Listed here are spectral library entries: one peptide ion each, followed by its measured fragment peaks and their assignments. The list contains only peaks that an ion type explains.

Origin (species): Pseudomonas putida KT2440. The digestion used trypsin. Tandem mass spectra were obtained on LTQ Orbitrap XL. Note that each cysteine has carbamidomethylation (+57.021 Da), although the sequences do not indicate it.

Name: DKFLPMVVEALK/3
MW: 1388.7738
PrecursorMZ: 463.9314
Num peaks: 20
104.0530 34 immonium M
120.0804 32 immonium F
129.1019 59 y1-H2O
147.1120 26 y1
201.1228 4 VE-CO internal
229.1172 15 VE internal
260.1963 17 y2
300.1532 26 VEA internal
301.1670 8 b5(2+)
331.2329 23 y3
391.1960 4 b3
399.2224 4 VVEA internal
442.2643 15 y4-H2O
460.2716 55 y4
504.2787 74 b4
559.3427 100 y5
601.3276 19 b5
658.4096 64 y6
732.3735 34 b6
789.4520 10 y7
Confidence in the match: 99%

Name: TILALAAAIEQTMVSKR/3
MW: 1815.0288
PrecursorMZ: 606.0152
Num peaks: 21
157.1331 6 LA-CO internal
175.1185 2 y1
185.1273 13 LA internal
187.1433 100 a2
215.1380 30 b2
256.1655 8 ALA internal
298.2109 2 ILA internal
327.2012 8 ALAA internal
328.2236 2 b3
390.2463 4 y3
617.3308 7 y11(2+)
652.8477 11 y12(2+)
709.3931 9 y13(2+)
721.3992 2 y6
744.9140 7 y14(2+)
801.4526 13 y15(2+)
849.4578 10 y7
978.5001 23 y8
1091.5806 14 y9
1162.6102 12 y10
1233.6573 5 y11
Confidence in the match: 99%